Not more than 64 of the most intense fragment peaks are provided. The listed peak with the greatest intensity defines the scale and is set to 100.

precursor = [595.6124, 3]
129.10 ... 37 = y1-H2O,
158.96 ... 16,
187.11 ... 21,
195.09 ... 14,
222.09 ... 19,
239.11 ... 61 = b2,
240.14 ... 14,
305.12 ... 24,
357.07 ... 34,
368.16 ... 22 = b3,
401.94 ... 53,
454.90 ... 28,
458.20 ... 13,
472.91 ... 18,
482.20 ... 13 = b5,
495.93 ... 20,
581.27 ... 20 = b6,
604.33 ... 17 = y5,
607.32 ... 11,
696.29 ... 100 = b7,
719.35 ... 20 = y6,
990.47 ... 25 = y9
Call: THEGGVDVGDVDEKAEK (0.99)
Modifications: none | Elemental formula: C73H117N21O31 | Theoretical neutral mass: 1783.8224 Da | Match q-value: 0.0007 | Precursor neutral mass: 1783.815 Da | Residues the ladder does not order: T1-H2, G9-V11, E13-K17

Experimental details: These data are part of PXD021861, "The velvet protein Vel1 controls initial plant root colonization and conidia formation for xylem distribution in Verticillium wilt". Sampled organism(s): Verticillium dahliae JR2. Sample details: strain: JR2; material: mycelium; medium: potato dextrose medium; time: 72 h growth; extract: GFP-Trap affinity pull-down. Protein cleavage by trypsin. Measured on Q Exactive HF. The peak lists were processed by MaxQuant, which moves fragments of known charge to their 1+ m/z.